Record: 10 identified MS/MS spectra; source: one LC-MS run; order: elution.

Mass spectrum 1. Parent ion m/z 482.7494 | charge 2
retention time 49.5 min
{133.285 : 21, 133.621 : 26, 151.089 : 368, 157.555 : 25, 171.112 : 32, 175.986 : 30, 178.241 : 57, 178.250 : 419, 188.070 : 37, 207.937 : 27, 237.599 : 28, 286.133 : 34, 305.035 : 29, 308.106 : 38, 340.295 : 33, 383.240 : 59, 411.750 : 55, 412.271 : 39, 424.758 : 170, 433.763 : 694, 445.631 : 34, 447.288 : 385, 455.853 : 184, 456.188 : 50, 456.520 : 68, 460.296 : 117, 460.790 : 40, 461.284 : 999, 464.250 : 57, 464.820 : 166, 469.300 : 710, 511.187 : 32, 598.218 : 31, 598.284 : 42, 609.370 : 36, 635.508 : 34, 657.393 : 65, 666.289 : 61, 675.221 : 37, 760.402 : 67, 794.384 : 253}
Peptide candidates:
* AVKTGSICW, probability 90%
Mass error: -0.6 ppm
Intensity explained: 9%
Protein's organism: Homo sapiens
Precursor neutral mass: 963.484 Da
Peak annotations: 308.106 [y2], 666.289 [y6], 794.384 [y7], 171.112 [b2], 657.393 [b7], 760.402 [b8]

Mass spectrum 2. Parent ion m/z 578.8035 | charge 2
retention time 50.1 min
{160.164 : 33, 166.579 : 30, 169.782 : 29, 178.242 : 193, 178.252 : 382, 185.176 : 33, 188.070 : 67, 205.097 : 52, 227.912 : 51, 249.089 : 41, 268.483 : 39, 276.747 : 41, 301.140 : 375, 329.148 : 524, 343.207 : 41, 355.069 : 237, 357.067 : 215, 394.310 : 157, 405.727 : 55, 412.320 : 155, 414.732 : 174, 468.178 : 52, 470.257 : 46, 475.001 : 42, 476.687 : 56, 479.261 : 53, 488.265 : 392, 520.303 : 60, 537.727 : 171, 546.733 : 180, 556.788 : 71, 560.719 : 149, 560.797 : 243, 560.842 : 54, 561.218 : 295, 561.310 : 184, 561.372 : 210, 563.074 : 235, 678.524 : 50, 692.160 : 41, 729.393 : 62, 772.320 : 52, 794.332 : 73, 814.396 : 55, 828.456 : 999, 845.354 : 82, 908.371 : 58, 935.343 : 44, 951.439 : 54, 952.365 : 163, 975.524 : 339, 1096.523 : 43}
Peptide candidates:
* RSVPTSTVFY, probability 90%
Mass error: +0.0 ppm
Intensity explained: 36%
Protein's organism: Homo sapiens
Precursor neutral mass: 1155.592 Da
Peak annotations: 329.148 [y2], 814.396 [y7], 343.207 [b3], 729.393 [b7], 828.456 [b8], 414.732 [b8^2+], 975.524 [b9], 488.265 [b9^2+], 405.727 [b8-H2O^2+], 479.261 [b9-H2O^2+]

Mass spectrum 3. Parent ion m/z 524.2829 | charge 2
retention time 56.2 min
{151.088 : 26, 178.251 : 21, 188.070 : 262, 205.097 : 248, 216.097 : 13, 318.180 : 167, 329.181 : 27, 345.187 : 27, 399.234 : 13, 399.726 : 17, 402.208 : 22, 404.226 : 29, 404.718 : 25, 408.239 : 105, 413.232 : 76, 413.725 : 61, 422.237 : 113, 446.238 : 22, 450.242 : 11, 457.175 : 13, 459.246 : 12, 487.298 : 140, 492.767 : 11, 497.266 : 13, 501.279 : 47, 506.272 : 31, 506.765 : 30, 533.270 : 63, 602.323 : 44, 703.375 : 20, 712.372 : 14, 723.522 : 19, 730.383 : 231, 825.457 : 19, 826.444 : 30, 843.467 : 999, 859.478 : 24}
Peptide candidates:
* STRGISQLW, probability 99%
Mass error: +0.3 ppm
Intensity explained: 73%
Precursor neutral mass: 1046.551 Da
Peak annotations: 205.097 [y1], 318.180 [y2], 446.238 [y3], 533.270 [y4], 703.375 [y6], 859.478 [y7], 345.187 [b3], 402.208 [b4], 602.323 [b6], 730.383 [b7], 843.467 [b8], 422.237 [b8^2+], 712.372 [b7-H2O], 825.457 [b8-H2O], 826.444 [b8-NH3], 413.232 [b8-H2O^2+], 413.725 [b8-NH3^2+], 216.097 [internal SQ], 329.181 [internal ISQ]

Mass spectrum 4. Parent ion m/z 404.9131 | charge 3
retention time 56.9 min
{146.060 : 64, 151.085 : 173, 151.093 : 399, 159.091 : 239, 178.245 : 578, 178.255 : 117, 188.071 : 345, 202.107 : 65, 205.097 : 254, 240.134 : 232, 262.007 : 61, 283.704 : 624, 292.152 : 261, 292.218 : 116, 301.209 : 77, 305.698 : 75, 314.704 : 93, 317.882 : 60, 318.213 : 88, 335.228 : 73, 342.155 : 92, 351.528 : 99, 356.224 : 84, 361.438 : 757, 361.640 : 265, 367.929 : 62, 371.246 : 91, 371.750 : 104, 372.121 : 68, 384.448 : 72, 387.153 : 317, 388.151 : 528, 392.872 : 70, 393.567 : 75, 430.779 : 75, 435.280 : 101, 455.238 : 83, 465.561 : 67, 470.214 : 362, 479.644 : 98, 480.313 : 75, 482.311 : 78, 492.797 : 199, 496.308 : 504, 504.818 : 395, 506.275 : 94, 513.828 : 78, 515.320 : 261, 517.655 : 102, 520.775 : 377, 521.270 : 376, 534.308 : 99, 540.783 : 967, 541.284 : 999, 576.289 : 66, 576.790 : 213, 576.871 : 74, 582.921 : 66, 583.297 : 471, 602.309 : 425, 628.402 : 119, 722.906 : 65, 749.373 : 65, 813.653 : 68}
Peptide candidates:
* KQKLIFLHW, probability 99%
Mass error: -0.4 ppm
Intensity explained: 17%
Protein's organism: Homo sapiens
Precursor neutral mass: 1211.717 Da
Peak annotations: 205.097 [y1], 342.155 [y2], 455.238 [y3], 602.309 [y4], 504.818 [b8^2+], 534.308 [y8-NH3^2+], 240.134 [b2-NH3], 496.308 [b8-NH3^2+], 159.091 [immonium W]

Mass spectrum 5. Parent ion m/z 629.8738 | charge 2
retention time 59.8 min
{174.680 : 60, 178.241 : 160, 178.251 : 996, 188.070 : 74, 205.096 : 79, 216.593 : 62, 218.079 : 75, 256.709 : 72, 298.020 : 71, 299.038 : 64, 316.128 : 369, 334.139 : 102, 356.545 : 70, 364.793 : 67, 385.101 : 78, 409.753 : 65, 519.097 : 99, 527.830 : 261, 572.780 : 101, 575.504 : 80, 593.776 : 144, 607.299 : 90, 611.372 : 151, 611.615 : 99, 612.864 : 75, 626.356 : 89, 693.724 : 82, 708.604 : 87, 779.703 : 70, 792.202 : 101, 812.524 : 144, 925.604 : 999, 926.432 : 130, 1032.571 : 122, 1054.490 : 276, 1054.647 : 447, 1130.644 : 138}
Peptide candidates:
* KVLKETLIEW, probability 90%
Mass error: -0.2 ppm
Intensity explained: 41%
Protein's organism: Homo sapiens
Precursor neutral mass: 1257.733 Da
Peak annotations: 205.096 [y1], 334.139 [y2], 1130.644 [y9], 812.524 [b7], 925.604 [b8], 1054.647 [b9], 527.830 [b9^2+], 316.128 [y2-H2O]

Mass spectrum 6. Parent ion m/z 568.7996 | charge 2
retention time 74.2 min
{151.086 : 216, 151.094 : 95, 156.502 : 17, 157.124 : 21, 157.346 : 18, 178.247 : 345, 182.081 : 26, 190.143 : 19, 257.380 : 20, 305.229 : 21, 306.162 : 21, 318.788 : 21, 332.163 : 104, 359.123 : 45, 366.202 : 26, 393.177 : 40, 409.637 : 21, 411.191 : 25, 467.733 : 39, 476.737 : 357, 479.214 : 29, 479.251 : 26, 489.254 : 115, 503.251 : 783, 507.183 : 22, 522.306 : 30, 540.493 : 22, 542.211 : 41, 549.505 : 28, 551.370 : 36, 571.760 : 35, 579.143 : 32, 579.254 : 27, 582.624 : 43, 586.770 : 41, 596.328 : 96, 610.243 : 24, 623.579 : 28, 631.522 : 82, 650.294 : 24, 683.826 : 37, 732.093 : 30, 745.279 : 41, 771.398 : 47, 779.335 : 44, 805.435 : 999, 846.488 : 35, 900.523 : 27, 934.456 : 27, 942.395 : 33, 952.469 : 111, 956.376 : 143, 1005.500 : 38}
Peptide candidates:
* ALM[+15.9949]PWRYAL, probability 99%
Mass error: -0.2 ppm
Intensity explained: 55%
Protein's organism: Homo sapiens
Precursor neutral mass: 1135.585 Da
Peak annotations: 366.202 [y3], 522.306 [y4], 805.435 [y6], 952.469 [y7], 476.737 [y7^2+], 332.163 [b3], 771.398 [b6], 934.456 [b7], 467.733 [b7^2+], 1005.500 [b8], 503.251 [b8^2+]

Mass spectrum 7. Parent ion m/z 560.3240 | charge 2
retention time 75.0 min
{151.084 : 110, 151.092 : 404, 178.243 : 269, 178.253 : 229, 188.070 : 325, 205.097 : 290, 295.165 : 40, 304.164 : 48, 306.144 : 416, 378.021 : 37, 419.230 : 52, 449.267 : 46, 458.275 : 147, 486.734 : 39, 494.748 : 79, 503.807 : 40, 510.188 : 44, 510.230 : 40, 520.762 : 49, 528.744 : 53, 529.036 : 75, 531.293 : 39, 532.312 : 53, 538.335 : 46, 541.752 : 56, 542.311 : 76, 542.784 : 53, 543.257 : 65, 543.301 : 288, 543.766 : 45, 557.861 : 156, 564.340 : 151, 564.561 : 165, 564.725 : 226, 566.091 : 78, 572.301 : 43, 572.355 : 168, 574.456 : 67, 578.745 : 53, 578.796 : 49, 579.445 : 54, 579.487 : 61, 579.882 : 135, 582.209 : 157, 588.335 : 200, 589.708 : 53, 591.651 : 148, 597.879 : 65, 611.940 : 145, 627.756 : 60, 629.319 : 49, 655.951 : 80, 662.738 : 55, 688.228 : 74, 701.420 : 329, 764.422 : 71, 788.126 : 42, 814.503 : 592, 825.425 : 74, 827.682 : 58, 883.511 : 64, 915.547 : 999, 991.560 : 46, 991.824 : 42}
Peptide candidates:
* KSSATLLLTW, probability 99%
Mass error: -0.1 ppm
Intensity explained: 38%
Protein's organism: Homo sapiens
Precursor neutral mass: 1118.633 Da
Peak annotations: 205.097 [y1], 306.144 [y2], 419.230 [y3], 532.312 [y4], 991.560 [y9], 588.335 [b6], 701.420 [b7], 814.503 [b8], 915.547 [b9], 458.275 [b9^2+], 449.267 [b9-H2O^2+]

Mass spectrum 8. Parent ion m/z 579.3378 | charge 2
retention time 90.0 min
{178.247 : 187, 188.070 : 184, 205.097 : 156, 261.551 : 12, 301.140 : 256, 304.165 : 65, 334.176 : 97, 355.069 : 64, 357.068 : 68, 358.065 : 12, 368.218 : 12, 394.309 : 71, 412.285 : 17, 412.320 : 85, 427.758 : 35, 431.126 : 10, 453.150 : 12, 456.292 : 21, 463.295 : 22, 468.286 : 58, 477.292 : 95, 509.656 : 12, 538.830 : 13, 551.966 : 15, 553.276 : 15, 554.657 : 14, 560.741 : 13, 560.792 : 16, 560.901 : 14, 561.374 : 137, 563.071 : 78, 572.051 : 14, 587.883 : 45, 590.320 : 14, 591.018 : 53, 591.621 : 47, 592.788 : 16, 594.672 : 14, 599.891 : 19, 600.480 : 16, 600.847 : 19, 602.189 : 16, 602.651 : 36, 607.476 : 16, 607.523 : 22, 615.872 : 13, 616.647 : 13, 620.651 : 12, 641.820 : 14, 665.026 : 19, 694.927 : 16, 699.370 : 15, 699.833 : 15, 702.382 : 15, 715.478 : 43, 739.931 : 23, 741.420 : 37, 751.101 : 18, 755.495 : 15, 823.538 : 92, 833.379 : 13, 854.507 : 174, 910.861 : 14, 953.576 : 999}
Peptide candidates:
* VSLRLGDLVW, probability 90%
Mass error: +0.5 ppm
Intensity explained: 44%
Protein's organism: Homo sapiens
Precursor neutral mass: 1156.661 Da
Peak annotations: 205.097 [y1], 304.165 [y2], 702.382 [y6], 456.292 [b4], 741.420 [b7], 854.507 [b8], 427.758 [b8^2+], 953.576 [b9], 477.292 [b9^2+], 468.286 [b9-H2O^2+]

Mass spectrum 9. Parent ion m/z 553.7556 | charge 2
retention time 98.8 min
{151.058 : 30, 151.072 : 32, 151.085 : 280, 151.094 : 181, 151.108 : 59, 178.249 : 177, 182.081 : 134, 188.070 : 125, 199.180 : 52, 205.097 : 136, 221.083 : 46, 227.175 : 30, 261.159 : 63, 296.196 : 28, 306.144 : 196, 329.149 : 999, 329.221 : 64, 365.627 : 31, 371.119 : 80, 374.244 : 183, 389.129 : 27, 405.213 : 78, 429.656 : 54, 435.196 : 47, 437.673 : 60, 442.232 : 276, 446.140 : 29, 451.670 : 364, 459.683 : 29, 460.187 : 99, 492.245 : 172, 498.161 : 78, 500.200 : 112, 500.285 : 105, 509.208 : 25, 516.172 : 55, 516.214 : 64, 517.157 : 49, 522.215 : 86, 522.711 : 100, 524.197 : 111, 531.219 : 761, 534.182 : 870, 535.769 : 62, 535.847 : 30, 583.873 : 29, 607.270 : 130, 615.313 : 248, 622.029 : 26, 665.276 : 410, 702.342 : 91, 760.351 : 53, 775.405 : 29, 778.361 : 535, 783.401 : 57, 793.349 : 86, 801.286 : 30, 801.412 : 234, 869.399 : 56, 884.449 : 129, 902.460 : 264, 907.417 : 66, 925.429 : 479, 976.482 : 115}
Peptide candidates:
* DSEGYLLFY, probability 99%
Mass error: -0.1 ppm
Intensity explained: 44%
Precursor neutral mass: 1105.497 Da
Peak annotations: 182.081 [y1], 329.149 [y2], 442.232 [y3], 775.405 [y6], 389.129 [b4], 665.276 [b6], 778.361 [b7], 925.429 [b8], 371.119 [b4-H2O], 534.182 [b5-H2O], 760.351 [b7-H2O], 907.417 [b8-H2O], 199.180 [internal LL-CO], 227.175 [internal LL], 261.159 [internal LF], 374.244 [internal LLF]
Further peaks fit a co-eluting peptide: VTIWDSVTW/2 at m/z 553.78, with 205.097 [y1], 306.144 [y2], 405.213 [y3], 492.245 [y4], 500.285 [b4], 607.270 [y5], 615.313 [b5], 702.342 [b6], 793.349 [y6], 801.412 [b7], 902.460 [b8]

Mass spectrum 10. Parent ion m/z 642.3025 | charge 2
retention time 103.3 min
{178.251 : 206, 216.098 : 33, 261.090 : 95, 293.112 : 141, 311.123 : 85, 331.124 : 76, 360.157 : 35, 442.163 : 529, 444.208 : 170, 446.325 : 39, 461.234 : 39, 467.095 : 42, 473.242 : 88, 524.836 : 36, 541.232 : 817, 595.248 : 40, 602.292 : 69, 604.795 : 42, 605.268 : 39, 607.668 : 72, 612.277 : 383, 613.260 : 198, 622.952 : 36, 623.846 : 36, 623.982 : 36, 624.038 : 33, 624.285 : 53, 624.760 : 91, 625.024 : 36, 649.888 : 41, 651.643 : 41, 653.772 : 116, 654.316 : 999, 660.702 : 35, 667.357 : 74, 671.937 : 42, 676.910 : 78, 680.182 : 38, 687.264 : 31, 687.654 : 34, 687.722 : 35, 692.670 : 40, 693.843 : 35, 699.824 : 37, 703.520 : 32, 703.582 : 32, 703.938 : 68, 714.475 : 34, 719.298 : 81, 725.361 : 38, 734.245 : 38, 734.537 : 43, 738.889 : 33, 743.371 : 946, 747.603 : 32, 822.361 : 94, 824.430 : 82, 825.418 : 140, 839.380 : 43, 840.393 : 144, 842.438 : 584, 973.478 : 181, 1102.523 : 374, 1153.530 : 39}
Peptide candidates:
* NTDLWIVMEY, probability 99%
Mass error: +0.1 ppm
Intensity explained: 74%
Precursor neutral mass: 1282.590 Da
Peak annotations: 311.123 [y2], 442.163 [y3], 541.232 [y4], 654.316 [y5], 840.393 [y6], 216.098 [b2], 331.124 [b3], 444.208 [b4], 743.371 [b6], 842.438 [b7], 973.478 [b8], 1102.523 [b9], 293.112 [y2-H2O], 612.277 [b5-H2O], 613.260 [b5-NH3], 725.361 [b6-H2O], 824.430 [b7-H2O], 825.418 [b7-NH3], 261.090 [internal ME], 360.157 [internal VME], 473.242 [internal IVME]

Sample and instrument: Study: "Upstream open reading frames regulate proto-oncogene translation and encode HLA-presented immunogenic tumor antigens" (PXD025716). Species: Homo sapiens. HLA class I immunoaffinity purification with pan-HLA antibody W6/32 from CD34-enriched progenitor cells; peptides separated on 25 cm PepMap nano-LC column, 90 min gradient, Orbitrap Fusion Lumos, data-dependent top-speed CID, m/z 400–650. Recorded for this sample: material: CD34-enriched hematopoietic progenitor cells from mobilized blood; clinical group: benign (no hematological malignancy); extract: HLA class I peptides (W6/32 immunoaffinity); method: nano-LC-MS/MS, Orbitrap Fusion Lumos, CID, positive. No protease step here; the peptides were measured undigested. Which fragmentation method? CID.